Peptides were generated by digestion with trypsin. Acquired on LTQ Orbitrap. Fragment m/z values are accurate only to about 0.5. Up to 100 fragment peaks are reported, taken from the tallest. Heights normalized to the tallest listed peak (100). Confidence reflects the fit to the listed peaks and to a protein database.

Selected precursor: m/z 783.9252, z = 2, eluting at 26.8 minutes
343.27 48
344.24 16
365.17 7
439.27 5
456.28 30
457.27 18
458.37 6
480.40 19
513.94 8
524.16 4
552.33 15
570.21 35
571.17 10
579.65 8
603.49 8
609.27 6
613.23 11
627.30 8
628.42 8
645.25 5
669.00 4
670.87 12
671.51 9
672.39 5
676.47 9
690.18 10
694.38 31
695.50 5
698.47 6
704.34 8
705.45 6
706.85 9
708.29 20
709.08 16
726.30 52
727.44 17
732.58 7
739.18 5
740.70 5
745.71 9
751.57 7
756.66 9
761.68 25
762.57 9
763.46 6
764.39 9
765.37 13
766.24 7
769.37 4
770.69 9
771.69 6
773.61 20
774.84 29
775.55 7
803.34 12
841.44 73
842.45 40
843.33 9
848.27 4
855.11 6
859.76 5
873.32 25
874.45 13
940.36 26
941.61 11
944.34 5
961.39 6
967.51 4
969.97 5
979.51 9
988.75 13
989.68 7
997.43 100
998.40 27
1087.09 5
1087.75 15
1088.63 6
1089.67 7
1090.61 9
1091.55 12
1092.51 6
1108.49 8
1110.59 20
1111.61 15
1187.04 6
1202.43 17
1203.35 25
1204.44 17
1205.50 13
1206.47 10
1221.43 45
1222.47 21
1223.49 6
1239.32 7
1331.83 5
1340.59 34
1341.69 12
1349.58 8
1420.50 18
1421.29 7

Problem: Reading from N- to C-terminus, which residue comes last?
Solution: Lysine (K).

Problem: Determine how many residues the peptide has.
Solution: 14 amino acid residues.

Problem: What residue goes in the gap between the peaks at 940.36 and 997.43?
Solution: The step is 57.07; glycine (G) has residue mass 57.02 and matches it.

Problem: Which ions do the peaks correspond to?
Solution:
mz,ion
365.17,y3 +FAK
480.40,y4 +D
694.38,y6 +DV
841.44,y7 +F
940.36,y8 +V
997.43,y9 +G
1110.59,y10 +L
1340.59,y12 +TE
670.87,y12 2+
570.21,b5
627.30,b6 +G
726.30,b7 +V
873.32,b8 +F
1202.43,b11 +DVD
1349.58,b12 +F
1420.50,b13 +A
979.51,y9-H2O
439.27,b4-H2O
552.33,b5-H2O
609.27,b6-H2O
708.29,b7-H2O
698.47,a7
774.84,prec-H2O 2+
571.17,b5 iso1
695.50,y6 iso1
727.44,b7 iso1
842.45,y7 iso1
874.45,b8 iso1
998.40,y9 iso1
1111.61,y10 iso1
1341.69,y12 iso1

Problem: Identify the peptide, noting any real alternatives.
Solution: IITELGVFDVDFAK, almost certain, 99%

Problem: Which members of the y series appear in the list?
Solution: y3, y4, y6, y7, y8, y9, y10 and y12.

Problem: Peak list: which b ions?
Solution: b5, b6, b7, b8, b11, b12 and b13.